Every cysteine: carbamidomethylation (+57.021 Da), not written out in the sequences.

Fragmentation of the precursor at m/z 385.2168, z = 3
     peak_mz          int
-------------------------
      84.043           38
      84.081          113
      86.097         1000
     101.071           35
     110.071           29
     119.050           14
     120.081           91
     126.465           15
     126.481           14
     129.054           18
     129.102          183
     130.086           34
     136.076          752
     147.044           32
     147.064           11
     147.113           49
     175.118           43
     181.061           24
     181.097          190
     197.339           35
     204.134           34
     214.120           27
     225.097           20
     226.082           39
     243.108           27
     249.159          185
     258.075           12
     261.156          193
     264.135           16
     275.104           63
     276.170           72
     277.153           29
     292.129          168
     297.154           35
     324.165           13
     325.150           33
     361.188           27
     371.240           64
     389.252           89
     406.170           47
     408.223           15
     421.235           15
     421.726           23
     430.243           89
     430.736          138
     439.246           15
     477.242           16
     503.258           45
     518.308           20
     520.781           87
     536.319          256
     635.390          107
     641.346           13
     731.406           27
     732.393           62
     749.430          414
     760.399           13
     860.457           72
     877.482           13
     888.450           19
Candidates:
- IYQNVFKGGK, 99%
Theoretical neutral mass: 1152.6291 Da
Precursor mass error: -0.5 ppm
From protein: Citrate synthase (SMACR_02401, A0A8S8ZFM5)
Order taken from the database: none
Fragment assignments:
Q-NH3 immonium 84.043
K-NH3 immonium 84.081
L/I immonium 86.097
Q immonium 101.071
F immonium 120.081
y1-H2O 129.102
y1-NH3 130.086
Y immonium 136.076
y1 147.113
y2 204.134
int NV 214.120
int QN 243.108
a2 249.159
y3 261.156
int YQ-CO 264.135
int FK 276.170
b2 277.153
int YQ 292.129
int NVF 361.188
y4-H2O 371.240
y4 389.252
int YQN 406.170
y8-NH3++ 430.736
y8++ 439.246
y9++ 520.781
y5 536.319
y6 635.390
y7-NH3 732.393
y7 749.430
y8-NH3 860.457
y8 877.482

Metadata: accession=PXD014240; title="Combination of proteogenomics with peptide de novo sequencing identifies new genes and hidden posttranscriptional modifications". The sample is from Sordaria macrospora. The sample: strain: R19027 (wild type); genotype: wild type; genome: PRJNA391581; material: mycelium; time: 7 days; medium: BMM liquid medium; method: trypsin digestion, pH 8. The digest was prepared with trypsin.